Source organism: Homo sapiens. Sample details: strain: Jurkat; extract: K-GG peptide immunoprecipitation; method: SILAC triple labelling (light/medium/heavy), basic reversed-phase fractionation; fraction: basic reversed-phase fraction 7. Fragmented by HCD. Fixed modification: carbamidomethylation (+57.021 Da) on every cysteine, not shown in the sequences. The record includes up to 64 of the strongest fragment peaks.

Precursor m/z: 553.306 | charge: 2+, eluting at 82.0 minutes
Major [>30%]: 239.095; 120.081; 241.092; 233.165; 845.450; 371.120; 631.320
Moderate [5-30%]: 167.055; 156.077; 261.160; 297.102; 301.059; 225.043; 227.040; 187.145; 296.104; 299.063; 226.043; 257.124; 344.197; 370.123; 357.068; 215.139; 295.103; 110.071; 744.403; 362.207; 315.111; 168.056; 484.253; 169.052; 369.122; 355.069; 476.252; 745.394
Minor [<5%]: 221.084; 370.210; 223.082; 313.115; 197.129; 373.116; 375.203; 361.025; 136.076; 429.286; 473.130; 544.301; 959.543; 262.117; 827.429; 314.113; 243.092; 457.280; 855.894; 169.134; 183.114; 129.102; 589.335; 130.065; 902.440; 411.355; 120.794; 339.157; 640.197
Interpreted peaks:
156.08,y(1) +H
257.12,y(2) +T
370.21,y(3) +L
484.25,y(4) +N
631.32,y(5) +F
744.40,y(6) +I
845.45,y(7) +T
261.16,b(2) +FL
362.21,b(3) +T
344.20,b(3)-H2O
457.28,b(4)-H2O
233.17,a(2)
544.30,precursor-H2O^2+
375.20,internal IFN
476.25,internal TIFN
110.07,imm H
120.08,imm F
Likeliest peptide: FLTIFNLTH
Confidence: 99%
Close rivals: none in contention
Modifications: none; Molecular formula: C54H80N12O13; Backbone bonds with an ion: 7 of 8; Protein's organism: Homo sapiens; Residues whose order the peaks leave open: F1-L2